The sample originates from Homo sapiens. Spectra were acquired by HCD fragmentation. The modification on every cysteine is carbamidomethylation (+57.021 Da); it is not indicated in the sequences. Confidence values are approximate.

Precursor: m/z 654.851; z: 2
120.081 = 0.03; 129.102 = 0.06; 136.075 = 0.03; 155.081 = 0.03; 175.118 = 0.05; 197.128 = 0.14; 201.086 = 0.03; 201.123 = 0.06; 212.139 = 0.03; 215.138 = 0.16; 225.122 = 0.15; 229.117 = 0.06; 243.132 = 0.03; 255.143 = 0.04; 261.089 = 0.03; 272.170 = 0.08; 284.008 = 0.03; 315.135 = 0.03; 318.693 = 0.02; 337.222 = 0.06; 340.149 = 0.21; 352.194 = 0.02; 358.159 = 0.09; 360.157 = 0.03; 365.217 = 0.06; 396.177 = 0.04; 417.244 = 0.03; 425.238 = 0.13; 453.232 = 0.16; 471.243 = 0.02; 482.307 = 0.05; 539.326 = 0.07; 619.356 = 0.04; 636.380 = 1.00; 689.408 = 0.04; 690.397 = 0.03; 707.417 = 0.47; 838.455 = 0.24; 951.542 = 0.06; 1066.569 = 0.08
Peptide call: ELDLMAPGPLPR
Probability correct: 99%
Mods: none; Chemical formula: C58H97N15O17S; Backbone bonds with an ion: 9 of 11; Protein match: Tripartite motif-containing protein 16 (TRIM16, O95361); Position in protein: 3-14; Observed mass: 1307.687 Da
Peak identities:
mz,ion
155.08,internal PG
175.12,y1
201.12,internal LD-CO
215.14,a2
225.12,b2-H2O
229.12,internal LD
243.13,b2
255.14,y2-NH3
272.17,y2
318.69,y6^2+
340.15,b3-H2O
358.16,b3
360.16,internal DLM
365.22,internal PGPL
453.23,b4-H2O
471.24,b4
482.31,y4
539.33,y5
619.36,y6-NH3
636.38,y6
690.40,y7-NH3
707.42,y7
838.46,y8
951.54,y9
1066.57,y10